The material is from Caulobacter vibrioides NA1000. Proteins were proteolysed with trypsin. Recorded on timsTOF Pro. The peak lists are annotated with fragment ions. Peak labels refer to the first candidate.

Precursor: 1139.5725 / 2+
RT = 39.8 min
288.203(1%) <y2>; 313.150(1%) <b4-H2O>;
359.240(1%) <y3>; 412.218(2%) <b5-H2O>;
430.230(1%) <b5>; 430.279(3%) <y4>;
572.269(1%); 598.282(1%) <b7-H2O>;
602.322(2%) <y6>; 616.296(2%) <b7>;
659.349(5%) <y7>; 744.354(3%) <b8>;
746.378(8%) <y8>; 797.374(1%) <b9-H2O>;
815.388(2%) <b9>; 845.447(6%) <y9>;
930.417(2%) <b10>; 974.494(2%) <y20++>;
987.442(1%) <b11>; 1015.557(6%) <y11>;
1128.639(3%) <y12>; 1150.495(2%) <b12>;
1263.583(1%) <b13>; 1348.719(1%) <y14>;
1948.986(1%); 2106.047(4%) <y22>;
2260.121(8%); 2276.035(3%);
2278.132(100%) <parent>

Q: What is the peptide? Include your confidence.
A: TAGTVGEQADGYLGIVSGGDAALR (confidence 99%)

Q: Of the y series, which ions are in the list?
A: y2, y3, y4, y6, y7, y8, y9, y11, y12, y14, y20 and y22.

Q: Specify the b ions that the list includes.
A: b5, b7, b8, b9, b10, b11, b12 and b13.

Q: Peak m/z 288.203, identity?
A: Peak at m/z 288.203, assigned y2: the last 2 residues (LR), charge 1+.

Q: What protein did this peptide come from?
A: DUF1318 domain-containing protein (CCNA_03667, A0A0H3CDZ2), residues 39 to 62.